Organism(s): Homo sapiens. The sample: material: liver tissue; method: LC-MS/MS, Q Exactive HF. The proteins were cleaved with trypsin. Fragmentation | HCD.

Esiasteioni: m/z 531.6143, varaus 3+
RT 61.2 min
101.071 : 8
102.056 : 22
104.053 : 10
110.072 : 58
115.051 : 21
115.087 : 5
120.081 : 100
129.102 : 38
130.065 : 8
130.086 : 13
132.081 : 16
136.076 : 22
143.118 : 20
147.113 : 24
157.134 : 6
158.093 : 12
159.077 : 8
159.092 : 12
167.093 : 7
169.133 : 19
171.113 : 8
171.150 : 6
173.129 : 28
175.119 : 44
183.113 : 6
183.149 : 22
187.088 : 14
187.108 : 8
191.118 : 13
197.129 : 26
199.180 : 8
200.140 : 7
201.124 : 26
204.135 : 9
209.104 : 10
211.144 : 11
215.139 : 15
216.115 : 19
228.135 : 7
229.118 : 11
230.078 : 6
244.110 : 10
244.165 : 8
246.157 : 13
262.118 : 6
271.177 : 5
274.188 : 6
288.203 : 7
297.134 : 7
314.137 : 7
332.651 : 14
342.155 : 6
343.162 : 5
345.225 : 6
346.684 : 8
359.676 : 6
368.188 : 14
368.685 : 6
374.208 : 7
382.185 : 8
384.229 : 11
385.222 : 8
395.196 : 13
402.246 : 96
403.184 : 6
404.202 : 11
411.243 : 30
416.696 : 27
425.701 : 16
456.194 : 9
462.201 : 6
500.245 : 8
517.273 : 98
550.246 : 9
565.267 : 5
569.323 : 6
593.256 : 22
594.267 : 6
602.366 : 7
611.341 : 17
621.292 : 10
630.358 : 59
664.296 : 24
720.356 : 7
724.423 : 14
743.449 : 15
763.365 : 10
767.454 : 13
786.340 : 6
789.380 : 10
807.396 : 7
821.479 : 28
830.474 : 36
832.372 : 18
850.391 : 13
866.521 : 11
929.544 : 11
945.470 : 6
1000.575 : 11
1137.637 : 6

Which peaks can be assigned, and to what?
- y1, 175.119
- y2, 288.203
- y3, 345.225
- y4, 402.246
- y5, 517.273
- y6, 630.358
- y8, 830.474
- y9, 929.544
- y10, 1000.575
- y11, 1137.637
- y11^2+, 569.323
- b1, 115.051
- b2, 262.118
- b4, 456.194
- b5, 593.256
- b5^2+, 297.134
- b6, 664.296
- b6^2+, 332.651
- b7, 763.365
- b7^2+, 382.185
- b8, 850.391
- b8^2+, 425.701
- y1-NH3, 158.093
- y2-NH3, 271.177
- y4-NH3, 385.222
- y5-NH3, 500.245
- b2-H2O, 244.110
- b8-H2O^2+, 416.696
- b9-H2O, 945.470
- a5, 565.267
- int. AV-CO, 143.118
- int. AV, 171.113
- int. SL-CO, 173.129
- int. SL-H2O, 183.113
- int. VS, 187.108
- int. SL, 201.124
- int. HA, 209.104
- int. GGL, 228.135
- int. LD, 229.118
- int. DGG, 230.078
- int. FGH, 342.155
- int. LDGG, 343.162
- int. GHHA, 403.184
- immonium H, 110.072
- immonium F, 120.081

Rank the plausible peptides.
(carb)-AFGHHAVSLLDGGLR
How sure: 99%
Close rivals: none

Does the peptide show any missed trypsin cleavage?
There are none.